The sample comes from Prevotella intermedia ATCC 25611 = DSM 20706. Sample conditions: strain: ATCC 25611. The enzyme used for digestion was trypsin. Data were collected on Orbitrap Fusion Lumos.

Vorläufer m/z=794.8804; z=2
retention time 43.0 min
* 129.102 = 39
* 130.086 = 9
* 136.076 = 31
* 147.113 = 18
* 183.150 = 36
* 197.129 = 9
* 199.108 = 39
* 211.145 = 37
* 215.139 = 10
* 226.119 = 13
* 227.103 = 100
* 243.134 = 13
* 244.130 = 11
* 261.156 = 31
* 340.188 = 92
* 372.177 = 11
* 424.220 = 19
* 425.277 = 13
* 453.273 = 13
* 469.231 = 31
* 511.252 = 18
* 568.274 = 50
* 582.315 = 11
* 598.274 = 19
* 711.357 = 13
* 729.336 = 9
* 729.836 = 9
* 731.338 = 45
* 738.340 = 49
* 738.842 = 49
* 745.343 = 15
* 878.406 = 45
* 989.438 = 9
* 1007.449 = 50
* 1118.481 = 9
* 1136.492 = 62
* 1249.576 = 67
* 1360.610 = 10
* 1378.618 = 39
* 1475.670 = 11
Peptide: LPELEEFYGSYNK (confidence 0.99)
Molecular formula: C74H105N15O24 | Mass error: +0.4 ppm | Explained intensity: 98% | Cleavages seen: 12 of 12 | Residues whose order the peaks leave open: none
Ions assigned: y1-18 = 129.102, y1-17 = 130.086, imm Y = 136.076, y1 = 147.113, a2 = 183.150, internal PE-28 = 199.108, b2 = 211.145, internal EL-28 = 215.139, internal PE = 227.103, internal EL = 243.134, y2-17 = 244.130, y2 = 261.156, b3 = 340.188, internal ELE = 372.177, y3 = 424.220, a4 = 425.277, b4 = 453.273, internal PELE = 469.231, y4 = 511.252, y5 = 568.274, b5 = 582.315, internal PELEE = 598.274, b6 = 711.357, y12-18^2+ = 729.336, y12-18^2+ 13C = 729.836, y6 = 731.338, y12^2+ = 738.340, y12^2+ 13C = 738.842, internal PELEEF = 745.343, y7 = 878.406, y8-18 = 989.438, y8 = 1007.449, y9-18 = 1118.481, y9 = 1136.492, y10 = 1249.576, y11-18 = 1360.610, y11 = 1378.618, y12 = 1475.670